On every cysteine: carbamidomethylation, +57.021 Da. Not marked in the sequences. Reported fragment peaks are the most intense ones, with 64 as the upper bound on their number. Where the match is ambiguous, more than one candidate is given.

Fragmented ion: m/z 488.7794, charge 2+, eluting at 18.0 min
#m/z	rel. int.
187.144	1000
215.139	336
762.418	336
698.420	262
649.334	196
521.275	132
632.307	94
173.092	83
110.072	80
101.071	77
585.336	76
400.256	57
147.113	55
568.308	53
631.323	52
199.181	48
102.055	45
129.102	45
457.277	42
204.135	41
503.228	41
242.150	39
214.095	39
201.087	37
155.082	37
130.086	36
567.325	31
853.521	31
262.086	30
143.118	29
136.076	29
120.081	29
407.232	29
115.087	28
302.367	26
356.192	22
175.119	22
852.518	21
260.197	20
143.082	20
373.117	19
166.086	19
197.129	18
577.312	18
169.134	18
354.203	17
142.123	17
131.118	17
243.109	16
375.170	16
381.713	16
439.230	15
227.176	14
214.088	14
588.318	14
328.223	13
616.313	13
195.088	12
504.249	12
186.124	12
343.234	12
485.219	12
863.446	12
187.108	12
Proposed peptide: TLIQNM(ox)IK (firm)
Molecular formula: C42H77N11O13S | Calculated mass: 975.5423 Da | Intensity explained: 75% | Bonds covered: 6 of 7 | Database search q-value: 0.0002 | Observed mass: 975.544 Da | Termini: one end was not made by the enzyme | Residues whose order the peaks leave open: T1-L2
Peak annotations: 147.113 is y1, 260.197 is y2, 407.232 is y3, 521.275 is y4, 649.334 is y5, 762.418 is y6, 381.713 is y6++, 215.139 is b2, 328.223 is b3, 129.102 is y1-H2O, 130.086 is y1-NH3, 343.234 is y3-CH4SO, 457.277 is y4-CH4SO, 504.249 is y4-NH3, 585.336 is y5-CH4SO, 632.307 is y5-NH3, 698.420 is y6-CH4SO, 197.129 is b2-H2O, 187.144 is a2, 199.181 is int(LI-CO), 227.176 is int(LI), 242.150 is int(IQ), 243.109 is int(QN), 262.086 is int(NM(ox)), 356.192 is int(IQN), 375.170 is int(NM(ox)I), 503.228 is int(IQNM(ox)), 101.071 is immonium Q

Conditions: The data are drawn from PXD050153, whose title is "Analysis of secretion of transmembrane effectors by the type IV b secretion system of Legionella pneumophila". Sample origin: Legionella pneumophila. The sample was digested using trypsin. Precursors were fragmented using HCD; instrument: Q Exactive.